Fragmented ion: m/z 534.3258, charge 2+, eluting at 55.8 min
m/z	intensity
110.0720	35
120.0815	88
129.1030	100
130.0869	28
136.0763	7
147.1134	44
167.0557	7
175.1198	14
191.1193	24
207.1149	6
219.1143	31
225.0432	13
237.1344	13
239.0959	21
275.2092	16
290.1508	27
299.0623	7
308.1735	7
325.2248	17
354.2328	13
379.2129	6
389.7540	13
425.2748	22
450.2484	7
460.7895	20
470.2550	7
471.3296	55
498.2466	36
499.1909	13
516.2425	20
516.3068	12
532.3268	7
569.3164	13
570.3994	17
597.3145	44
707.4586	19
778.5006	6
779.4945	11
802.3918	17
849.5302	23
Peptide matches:
- FAAAHVPVKK: firm
Chemical formula: C51H82N14O11
Calculated monoisotopic mass: 1066.6287 Da
Bonds covered: 8 of 9
Protein: Ectonucleoside triphosphate diphosphohydrolase 7 (ENTPD7, Q9NQZ7)
Location: 154-163
Neutral mass: 1066.637 Da
Order taken from the database: P7-V8
Ions assigned: 110.0720 is imm. H, 120.0815 is imm. F, 129.1030 is y1-H2O, 130.0869 is y1-NH3, 147.1134 is y1, 191.1193 is a2, 219.1143 is b2, 237.1344 is int. HV, 275.2092 is y2, 290.1508 is b3, 308.1735 is int. AHV, 325.2248 is int. PVK, 354.2328 is y6++, 379.2129 is int. AAHV, 389.7540 is y7++, 425.2748 is y8++, 460.7895 is y9++, 470.2550 is a5, 471.3296 is y4, 498.2466 is b5, 570.3994 is y5, 597.3145 is b6, 707.4586 is y6, 778.5006 is y7, 849.5302 is y8

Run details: The specimen is from Homo sapiens. MS/MS fragmentation: HCD.